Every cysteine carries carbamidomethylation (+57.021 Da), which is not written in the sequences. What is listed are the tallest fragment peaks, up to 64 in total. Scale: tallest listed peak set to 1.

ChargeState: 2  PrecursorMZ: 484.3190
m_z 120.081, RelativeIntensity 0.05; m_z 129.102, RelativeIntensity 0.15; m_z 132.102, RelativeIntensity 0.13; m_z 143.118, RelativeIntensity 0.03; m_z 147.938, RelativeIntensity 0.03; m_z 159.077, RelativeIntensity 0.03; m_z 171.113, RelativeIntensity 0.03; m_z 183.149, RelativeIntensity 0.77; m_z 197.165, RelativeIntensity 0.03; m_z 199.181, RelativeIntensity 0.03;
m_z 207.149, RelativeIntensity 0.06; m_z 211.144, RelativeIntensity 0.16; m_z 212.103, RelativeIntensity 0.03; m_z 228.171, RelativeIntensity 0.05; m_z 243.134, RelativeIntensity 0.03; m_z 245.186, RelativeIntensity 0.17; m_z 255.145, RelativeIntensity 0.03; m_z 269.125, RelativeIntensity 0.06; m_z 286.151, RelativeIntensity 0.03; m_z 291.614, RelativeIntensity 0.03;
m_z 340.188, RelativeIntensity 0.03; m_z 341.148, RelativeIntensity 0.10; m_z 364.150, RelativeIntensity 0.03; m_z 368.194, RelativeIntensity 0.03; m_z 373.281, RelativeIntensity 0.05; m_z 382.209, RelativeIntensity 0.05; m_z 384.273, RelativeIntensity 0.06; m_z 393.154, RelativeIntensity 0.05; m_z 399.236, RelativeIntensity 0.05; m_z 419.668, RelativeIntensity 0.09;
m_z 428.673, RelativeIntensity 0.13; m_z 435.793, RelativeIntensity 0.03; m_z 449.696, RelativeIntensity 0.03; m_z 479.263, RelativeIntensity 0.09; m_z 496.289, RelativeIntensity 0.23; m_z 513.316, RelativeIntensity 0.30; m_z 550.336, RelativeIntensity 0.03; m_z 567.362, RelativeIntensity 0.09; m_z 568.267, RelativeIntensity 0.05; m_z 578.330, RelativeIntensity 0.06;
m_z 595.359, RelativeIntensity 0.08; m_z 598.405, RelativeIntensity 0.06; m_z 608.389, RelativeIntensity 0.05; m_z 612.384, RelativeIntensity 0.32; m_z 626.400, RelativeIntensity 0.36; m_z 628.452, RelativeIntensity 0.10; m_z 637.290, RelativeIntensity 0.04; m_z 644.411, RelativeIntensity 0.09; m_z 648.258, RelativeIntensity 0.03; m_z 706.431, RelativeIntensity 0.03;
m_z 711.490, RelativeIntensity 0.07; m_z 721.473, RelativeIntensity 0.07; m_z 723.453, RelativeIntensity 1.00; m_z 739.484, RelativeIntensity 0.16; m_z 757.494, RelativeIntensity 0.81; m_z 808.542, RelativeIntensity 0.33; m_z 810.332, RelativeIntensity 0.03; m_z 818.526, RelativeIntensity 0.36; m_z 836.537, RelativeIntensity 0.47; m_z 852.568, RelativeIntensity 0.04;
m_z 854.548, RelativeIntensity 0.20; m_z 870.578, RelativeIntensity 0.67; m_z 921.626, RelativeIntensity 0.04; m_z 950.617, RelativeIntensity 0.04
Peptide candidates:
1. PIERVKLL (likely)
2. PIERVKIL (long shot)
Neutral mass: 966.623 Da
Matched peaks, taking the likeliest candidate: y1 = 132.102, a2 = 183.149, b2 = 211.144, int VK = 228.171, int IE = 243.134, y2 = 245.186, int ER = 286.151, b3 = 340.188, y3 = 373.281, int RVK = 384.273, int IER = 399.236, y7^2 = 435.793, b4-NH3 = 479.263, b4 = 496.289, int ERVK = 513.316, a5 = 567.362, b5-NH3 = 578.330, b5 = 595.359, y5 = 628.452, b6-NH3 = 706.431, b6 = 723.453, y6-H2O = 739.484, y6 = 757.494, a7 = 808.542, b7-H2O = 818.526, b7 = 836.537, y7-H2O = 852.568, y7 = 870.578

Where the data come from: Sample species: Caenorhabditis elegans. Sample conditions: strain: syp-4::ha(ie29); gfp::cosa-1(meIs8); genotype: HA-tagged SYP-4, GFP-tagged COSA-1; material: meiotic nuclei from germline; time: young adult (48 hours after L1); medium: peptone-enriched nematode growth medium with E. coli OP50; treatment: bait: anti-HA antibody (SYP-4::HA); extract: anti-HA immunoprecipitation, in-gel digestion. Protease used: chymotrypsin.